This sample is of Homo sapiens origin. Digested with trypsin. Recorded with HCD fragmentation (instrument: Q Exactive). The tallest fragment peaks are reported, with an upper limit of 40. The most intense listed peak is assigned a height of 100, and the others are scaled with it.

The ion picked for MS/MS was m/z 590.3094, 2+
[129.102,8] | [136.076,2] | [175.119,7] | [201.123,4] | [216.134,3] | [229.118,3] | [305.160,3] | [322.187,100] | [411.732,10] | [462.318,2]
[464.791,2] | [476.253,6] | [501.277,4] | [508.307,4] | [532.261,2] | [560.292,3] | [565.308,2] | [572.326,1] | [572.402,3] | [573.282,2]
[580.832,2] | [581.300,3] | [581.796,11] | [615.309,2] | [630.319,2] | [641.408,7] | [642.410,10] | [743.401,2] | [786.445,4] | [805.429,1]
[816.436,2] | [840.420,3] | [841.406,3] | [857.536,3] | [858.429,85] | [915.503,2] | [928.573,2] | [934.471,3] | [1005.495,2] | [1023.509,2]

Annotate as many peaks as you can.
m/z 175.119: y1 +R
m/z 322.187: y2 +F
m/z 565.308: y4 +KD
m/z 411.732: y6^2+ +TR
m/z 476.253: y7^2+ +E
m/z 229.118: b2 +VE
m/z 615.309: b5 +ETR
m/z 743.401: b6 +K
m/z 858.429: b7 +D
m/z 1005.495: b8 +F
m/z 305.160: y2-NH3
m/z 805.429: y6-NH3
m/z 934.471: y7-NH3
m/z 532.261: y8-NH3^2+
m/z 840.420: b7-H2O
m/z 841.406: b7-NH3
m/z 201.123: a2
m/z 581.300: prec-H2O^2+
m/z 581.796: prec-NH3^2+
m/z 501.277: internal TRKD

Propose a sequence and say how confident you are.
1. VEETRKDFR (99%)

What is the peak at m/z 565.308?
The ion observed at m/z 565.308 is y4. It represents the last 4 residues (KDFR), charge 1+.

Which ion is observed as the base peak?
What appears at m/z 322.187 is y2, namely the last 2 residues (FR), charge 1+.